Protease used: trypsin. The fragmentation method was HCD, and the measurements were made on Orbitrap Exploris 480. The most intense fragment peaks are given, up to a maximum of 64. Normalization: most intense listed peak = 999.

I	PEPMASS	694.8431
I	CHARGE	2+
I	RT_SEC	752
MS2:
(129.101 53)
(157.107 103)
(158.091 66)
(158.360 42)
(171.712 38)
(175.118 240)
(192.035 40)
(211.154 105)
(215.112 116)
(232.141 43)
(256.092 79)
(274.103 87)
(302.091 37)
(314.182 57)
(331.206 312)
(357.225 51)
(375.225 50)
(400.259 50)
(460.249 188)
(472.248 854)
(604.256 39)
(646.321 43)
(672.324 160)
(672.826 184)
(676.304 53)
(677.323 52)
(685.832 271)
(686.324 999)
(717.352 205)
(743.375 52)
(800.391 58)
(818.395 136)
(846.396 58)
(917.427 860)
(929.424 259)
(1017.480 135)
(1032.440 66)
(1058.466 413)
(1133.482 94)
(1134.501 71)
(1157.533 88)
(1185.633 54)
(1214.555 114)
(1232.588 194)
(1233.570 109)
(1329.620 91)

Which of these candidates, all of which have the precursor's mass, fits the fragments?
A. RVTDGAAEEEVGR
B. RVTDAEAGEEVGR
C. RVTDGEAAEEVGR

The answer is RVTDAEAGEEVGR, option B. b and y ions matched: 14 for A, 19 for B and 14 for C.

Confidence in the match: 99%
Explained peaks: {"precursor-NH3^2": 686.324, "y9": 917.427, "b4": 472.248, "b10": 1058.466, "y3": 331.206, "precursor-H2O^2": 685.832, "b9": 929.424, "y1": 175.118, "y7": 717.352, "y12": 1232.588, "y4": 460.249, "b6": 672.324, "y2-NH3": 215.112, "b12": 1214.555, "y1-H2O": 157.107, "y11": 1133.482, "b11": 1157.533, "y1-NH3": 158.091, "y10": 1032.440, "y8": 846.396, "b8": 800.391, "y3-NH3": 314.182, "b7": 743.375, "b3": 357.225, "y2": 232.141, "y6": 646.321}